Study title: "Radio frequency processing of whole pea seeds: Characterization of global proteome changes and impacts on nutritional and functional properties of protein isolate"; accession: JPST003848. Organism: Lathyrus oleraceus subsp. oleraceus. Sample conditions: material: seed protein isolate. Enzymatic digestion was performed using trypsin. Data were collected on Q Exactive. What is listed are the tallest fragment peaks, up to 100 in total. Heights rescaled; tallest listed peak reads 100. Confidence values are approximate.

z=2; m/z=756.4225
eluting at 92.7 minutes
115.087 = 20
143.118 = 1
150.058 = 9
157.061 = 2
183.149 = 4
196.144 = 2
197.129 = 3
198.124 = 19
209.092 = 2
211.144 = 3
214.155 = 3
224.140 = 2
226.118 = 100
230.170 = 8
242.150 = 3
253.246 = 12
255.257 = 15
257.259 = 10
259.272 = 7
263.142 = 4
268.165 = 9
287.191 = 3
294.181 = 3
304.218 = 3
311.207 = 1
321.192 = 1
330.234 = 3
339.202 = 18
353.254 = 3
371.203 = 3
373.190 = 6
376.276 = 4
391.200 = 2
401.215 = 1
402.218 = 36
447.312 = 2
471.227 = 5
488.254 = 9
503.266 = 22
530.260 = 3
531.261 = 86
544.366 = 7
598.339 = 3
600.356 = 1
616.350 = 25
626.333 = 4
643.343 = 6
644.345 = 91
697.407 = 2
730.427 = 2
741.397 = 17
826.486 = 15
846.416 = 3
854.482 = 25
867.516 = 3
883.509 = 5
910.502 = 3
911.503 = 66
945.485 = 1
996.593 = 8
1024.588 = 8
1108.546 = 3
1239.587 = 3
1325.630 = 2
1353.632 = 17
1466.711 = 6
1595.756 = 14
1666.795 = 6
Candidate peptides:
1. (tmt)-GDELPLGIPQLM [99%]
Mods: a TMT 6/10/11-plex tag on the N-terminus
Calculated mass: 1510.8268 Da
Precursor error: +2.4 ppm
Explained intensity: 77%
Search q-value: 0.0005
Protein match: Oil body-associated protein 1A (KIW84_052913, A0A9D4WRN6)
Stretches of unproven order: none
Ion assignments:
- 150.058: y(1)
- 263.142: y(2)
- 391.200: y(3)
- 488.254: y(4)
- 287.191: b(1)
- 402.218: b(2)
- 531.261: b(3)
- 644.345: b(4)
- 741.397: b(5)
- 854.482: b(6)
- 911.503: b(7)
- 1024.588: b(8)
- 373.190: y(3)-H2O
- 471.227: y(4)-NH3
- 626.333: b(4)-H2O
- 503.266: a(3)
- 616.350: a(4)
- 826.486: a(6)
- 883.509: a(7)
- 996.593: a(8)
- 183.149: int(LP-CO)
- 198.124: int(PQ-CO)
- 211.144: int(LP)
- 214.155: int(QL-CO)
- 226.118: int(PQ)
- 242.150: int(QL)
- 268.165: int(PLG)
- 339.202: int(IPQ)
- 230.170: cleaved tag